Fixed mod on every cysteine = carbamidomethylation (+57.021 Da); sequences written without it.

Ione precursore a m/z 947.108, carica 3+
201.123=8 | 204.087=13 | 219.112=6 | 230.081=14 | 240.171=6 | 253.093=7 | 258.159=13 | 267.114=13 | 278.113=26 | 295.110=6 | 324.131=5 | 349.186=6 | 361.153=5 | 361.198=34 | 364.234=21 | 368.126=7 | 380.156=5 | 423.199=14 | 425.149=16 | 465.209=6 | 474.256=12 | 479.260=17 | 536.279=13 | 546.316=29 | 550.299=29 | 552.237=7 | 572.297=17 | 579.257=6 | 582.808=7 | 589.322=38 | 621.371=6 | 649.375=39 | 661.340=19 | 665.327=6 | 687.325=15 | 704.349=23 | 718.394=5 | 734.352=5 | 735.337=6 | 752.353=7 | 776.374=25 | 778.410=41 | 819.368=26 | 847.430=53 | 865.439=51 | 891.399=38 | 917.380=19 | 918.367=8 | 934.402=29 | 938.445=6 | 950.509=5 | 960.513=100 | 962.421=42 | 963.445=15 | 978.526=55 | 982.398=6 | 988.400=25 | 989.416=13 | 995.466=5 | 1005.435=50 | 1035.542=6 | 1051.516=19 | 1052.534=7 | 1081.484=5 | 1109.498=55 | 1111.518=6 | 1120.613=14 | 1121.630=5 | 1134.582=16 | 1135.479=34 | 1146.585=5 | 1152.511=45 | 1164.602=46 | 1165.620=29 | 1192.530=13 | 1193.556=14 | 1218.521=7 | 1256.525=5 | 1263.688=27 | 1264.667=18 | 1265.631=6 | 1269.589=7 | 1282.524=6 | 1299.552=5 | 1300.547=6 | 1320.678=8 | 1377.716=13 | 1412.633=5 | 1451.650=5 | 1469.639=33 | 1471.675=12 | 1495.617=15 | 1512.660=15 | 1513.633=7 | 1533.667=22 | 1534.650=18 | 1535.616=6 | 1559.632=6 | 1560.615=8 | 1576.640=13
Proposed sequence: ILHDAVESLWVGGYM(ox)FADDDGK(carb)WR (0.90)
Chemical formula: C128H183N33O39S
Matched intensity: 59%
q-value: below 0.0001
Protein match: C-type lectin domain-containing protein (DPMN_120868, A0A9D4GPR0)
Protein positions: 142-165
Peak labels:
b9-18 960.513
b9 978.526
b8-18 847.430
b8 865.439
y8 1005.435
b10 1164.602
y9 1152.511
b7 778.410
b6 649.375
y4 589.322
y2 361.198
y9-17 1135.479
y7 934.402
b5 550.299
b11 1263.688
int(GGY) 278.113
y6 819.368
y8-17 988.400
y5 704.349
b3 364.234
y7-17 917.380
b4 479.260
y4-17 572.297
int(GGYM(ox)) 425.149
y5-17 687.325
y13-64 1512.660
int(HDAV) 423.199
y13 1576.640
int(M(ox)F-28) 267.114
b13 1377.716
int(SL) 201.123
b12 1320.678
int(HD) 253.093
b10^2+ 582.808
int(GYM(ox)) 368.126
y10-17 1282.524
int(M(ox)F) 295.110
y13-17 1559.632
int(FA) 219.112
y10 isotope 1300.547
a6 621.371
y10 1299.552
b10-18 1146.585
int(HDA) 324.131

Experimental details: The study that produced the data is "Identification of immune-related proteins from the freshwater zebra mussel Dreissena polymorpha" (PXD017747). Source species: Dreissena polymorpha. Digestion of the proteins employed trypsin. The measurements were made on Q Exactive HF.